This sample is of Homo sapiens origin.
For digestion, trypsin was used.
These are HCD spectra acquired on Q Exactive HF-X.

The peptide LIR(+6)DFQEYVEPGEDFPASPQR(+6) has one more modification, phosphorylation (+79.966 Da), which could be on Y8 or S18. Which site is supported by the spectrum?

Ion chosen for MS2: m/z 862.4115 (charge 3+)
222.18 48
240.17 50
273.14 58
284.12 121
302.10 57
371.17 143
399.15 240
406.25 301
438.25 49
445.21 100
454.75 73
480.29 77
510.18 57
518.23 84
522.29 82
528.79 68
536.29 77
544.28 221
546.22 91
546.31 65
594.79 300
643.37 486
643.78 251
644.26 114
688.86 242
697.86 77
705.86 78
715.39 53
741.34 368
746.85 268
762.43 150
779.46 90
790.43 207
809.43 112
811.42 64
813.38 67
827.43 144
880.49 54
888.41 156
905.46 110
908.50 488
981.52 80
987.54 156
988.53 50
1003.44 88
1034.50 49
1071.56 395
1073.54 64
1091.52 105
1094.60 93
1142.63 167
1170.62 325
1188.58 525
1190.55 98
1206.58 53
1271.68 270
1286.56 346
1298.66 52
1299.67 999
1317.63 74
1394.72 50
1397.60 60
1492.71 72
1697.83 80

Compatible with y6 at 741.34, b8 at 1071.56 and b10 at 1299.67: S18. Not compatible: Y8. LIR(+6)DFQEYVEPGEDFPAS(ph)PQR(+6), with S18 as the site.

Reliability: 0.99
Peaks accounted for: 406.25 y3, 741.34 y6, 371.17 y6 2+, 888.41 y7, 1003.44 y8, 1286.56 y11, 643.78 y11 2+, 779.46 b6, 908.50 b7, 454.75 b7 2+, 1071.56 b8, 536.29 b8 2+, 1170.62 b9, 1299.67 b10, 1697.83 b14, 546.31 y5-H3PO4, 643.37 y6-H3PO4, 790.43 y7-H3PO4, 905.46 y8-H3PO4, 1034.50 y9-H3PO4, 1091.52 y10-H3PO4, 1188.58 y11-H3PO4, 594.79 y11-H3PO4 2+, 1317.63 y12-H3PO4, 762.43 b6-NH3, 1142.63 a9, 1271.68 a10, 284.12 EPG internal, 302.10 GED internal, 399.15 PGED internal, 546.22 PGEDF internal